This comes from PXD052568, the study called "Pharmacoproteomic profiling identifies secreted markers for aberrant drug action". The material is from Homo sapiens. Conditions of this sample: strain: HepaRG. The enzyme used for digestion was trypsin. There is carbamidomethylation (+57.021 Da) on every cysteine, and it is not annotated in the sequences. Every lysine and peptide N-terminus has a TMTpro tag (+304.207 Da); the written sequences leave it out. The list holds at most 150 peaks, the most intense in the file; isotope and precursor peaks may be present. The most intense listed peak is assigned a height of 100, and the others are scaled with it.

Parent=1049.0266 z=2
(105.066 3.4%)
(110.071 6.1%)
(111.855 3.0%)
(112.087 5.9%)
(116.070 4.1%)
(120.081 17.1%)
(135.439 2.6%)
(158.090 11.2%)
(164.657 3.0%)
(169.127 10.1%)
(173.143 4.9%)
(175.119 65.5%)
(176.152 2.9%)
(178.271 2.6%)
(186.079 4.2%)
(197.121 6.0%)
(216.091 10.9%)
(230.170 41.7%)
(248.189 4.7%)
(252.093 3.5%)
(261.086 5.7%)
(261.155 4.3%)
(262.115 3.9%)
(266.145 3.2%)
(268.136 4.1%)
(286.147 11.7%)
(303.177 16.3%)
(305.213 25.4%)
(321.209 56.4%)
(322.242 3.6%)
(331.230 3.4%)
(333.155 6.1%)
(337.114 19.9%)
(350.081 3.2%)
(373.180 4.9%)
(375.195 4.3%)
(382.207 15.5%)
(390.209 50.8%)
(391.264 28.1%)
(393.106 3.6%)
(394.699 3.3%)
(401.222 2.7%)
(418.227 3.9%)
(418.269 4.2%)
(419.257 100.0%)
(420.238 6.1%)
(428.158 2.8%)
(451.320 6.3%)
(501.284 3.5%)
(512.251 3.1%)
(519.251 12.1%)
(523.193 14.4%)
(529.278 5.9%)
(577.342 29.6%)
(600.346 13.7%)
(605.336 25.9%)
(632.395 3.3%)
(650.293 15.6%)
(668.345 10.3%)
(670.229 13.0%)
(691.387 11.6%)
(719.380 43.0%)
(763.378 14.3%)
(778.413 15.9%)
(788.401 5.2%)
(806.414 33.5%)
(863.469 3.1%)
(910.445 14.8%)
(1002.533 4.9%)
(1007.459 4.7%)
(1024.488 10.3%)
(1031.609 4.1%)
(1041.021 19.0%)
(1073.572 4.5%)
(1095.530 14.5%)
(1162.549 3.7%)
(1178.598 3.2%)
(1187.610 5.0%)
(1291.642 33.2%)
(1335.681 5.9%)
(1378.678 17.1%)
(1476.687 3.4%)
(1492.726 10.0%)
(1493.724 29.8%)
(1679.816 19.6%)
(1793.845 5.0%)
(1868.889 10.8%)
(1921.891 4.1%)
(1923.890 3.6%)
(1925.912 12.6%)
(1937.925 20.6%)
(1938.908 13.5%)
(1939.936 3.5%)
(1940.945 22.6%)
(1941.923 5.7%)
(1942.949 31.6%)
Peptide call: NWNSPVANFIMESQR, probability 99%
Modifications: only the fixed ones
Molecular formula: C86[13C]7H142N24[15N]2O27S
Theoretical neutral mass: 2096.0434 Da
Error: -2.3 ppm
Taxon: Homo sapiens
Measured neutral mass: 2096.039 Da
Stretches of unproven order: P5-V6
Assignments: imm R-NH3 = 112.087, imm F = 120.081, y1-NH3 = 158.090, y1 = 175.119, y2-NH3 = 286.147, y2 = 303.177, intact tag = 305.213, internal ANF = 333.155, y3-NH3 = 373.180, internal PVAN = 382.207, y3 = 390.209, a1 = 391.264, b1 = 419.257, y4 = 519.251, internal PVANF = 529.278, a2 = 577.342, b2 = 605.336, y5 = 650.293, a3 = 691.387, b3 = 719.380, y6 = 763.378, a4 = 778.413, b4-H2O = 788.401, b4 = 806.414, y7 = 910.445, b6 = 1002.533, y8-NH3 = 1007.459, y8 = 1024.488, b7 = 1073.572, y9 = 1095.530, b8 = 1187.610, y11 = 1291.642, y12 = 1378.678, y13 = 1492.726